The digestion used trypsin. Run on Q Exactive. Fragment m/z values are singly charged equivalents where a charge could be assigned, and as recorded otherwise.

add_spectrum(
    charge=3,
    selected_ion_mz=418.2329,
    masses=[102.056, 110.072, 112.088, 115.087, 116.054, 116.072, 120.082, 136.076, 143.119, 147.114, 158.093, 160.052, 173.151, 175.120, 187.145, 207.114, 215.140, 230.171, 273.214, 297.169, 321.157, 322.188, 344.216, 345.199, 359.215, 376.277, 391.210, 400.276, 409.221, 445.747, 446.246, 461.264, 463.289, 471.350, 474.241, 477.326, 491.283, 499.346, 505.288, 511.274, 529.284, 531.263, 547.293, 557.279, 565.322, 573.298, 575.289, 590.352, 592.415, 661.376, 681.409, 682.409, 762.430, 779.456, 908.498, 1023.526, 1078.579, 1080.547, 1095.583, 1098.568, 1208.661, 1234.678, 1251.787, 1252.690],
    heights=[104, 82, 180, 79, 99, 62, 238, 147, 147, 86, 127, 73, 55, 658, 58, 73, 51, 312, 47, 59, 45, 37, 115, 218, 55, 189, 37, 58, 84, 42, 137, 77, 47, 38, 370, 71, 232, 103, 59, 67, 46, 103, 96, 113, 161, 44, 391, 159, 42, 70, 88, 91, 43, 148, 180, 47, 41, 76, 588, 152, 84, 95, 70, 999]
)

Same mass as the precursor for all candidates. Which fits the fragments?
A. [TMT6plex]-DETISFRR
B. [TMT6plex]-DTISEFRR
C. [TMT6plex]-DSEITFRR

Selected: A, [TMT6plex]-DETISFRR. Matched b and y ions: 8 for A, 5 for B and 4 for C.

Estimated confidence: very strong
Fragment assignments: y1 175.120; y4 565.322; y6 779.456; y7 908.498; b1 345.199; b2 474.241; b3 575.289; b7 1078.579; y1-NH3 158.093; y3-NH3 461.264; y5-NH3 661.376; y6-NH3 762.430; y7-H2O++ 445.747; b3-H2O 557.279; a2 446.246; a3 547.293; precursor 1252.690; internal-SFR 391.210; E immonium 102.056; R-NH3 immonium 112.088; F immonium 120.082; whole tag 230.171